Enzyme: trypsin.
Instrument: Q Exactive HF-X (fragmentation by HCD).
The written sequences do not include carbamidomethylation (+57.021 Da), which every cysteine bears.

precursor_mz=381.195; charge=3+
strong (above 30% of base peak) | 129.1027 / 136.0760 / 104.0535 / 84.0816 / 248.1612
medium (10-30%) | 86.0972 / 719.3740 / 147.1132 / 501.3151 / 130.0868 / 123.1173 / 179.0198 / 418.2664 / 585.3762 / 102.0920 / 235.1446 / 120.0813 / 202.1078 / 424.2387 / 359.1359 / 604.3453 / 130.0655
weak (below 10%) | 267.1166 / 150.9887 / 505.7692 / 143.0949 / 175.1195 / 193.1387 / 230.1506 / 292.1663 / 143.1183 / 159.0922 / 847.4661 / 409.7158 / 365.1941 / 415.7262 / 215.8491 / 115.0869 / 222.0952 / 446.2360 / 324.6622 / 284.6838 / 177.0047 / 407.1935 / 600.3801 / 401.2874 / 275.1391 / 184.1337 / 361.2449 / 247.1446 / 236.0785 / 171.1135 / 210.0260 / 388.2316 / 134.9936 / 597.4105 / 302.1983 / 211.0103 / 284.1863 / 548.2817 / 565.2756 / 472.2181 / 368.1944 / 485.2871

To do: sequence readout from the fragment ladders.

The neutral mass of the precursor (m/z 381.195, 3+) is 1140.563 Da.

The y ladder begins at 19.018 (water plus a proton) and is read from the C-terminus:
y1 147.1132: +128.0954 = K
y2 248.1612: +101.0480 = T
y3 361.2449: +113.0837 = L/I
y4 418.2664: +57.0215 = G
y5 604.3453: +186.0789 = W
y6 719.3740: +115.0287 = D
y7 847.4661: +128.0921 = K
Spacing between the final y ion and MH+: 294.10 = a gap consistent with F + M(+15.99), or M + Y

The steps fix [294.10 Da]KDWGLTK, where a mass stands for residues that they leave open. Each L may be isoleucine.

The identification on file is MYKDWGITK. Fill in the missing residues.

Gap 294.10 -> MY (294.104)
Peptide mass: 1140.564 Da (calculated).

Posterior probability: 99%
Annotation: 129.10 y(1)-H2O | 136.08 immonium Y | 104.05 immonium M | 84.08 immonium K-NH3 | 248.16 y(2) | 86.10 immonium L/I | 719.37 y(6) | 147.11 y(1) | 130.09 y(1)-NH3 | 418.27 y(4) | 424.24 y(7)++ | 359.14 internal DWG | 604.35 y(5) | 267.12 a(2) | 505.77 y(8)++ | 230.15 y(2)-H2O | 292.17 internal YK | 143.12 internal GI-CO | 159.09 immonium W | 847.47 y(7) | 415.73 y(7)-NH3++ | 407.19 internal YKD | 361.24 y(3) | 171.11 internal GI | 472.22 internal DWGI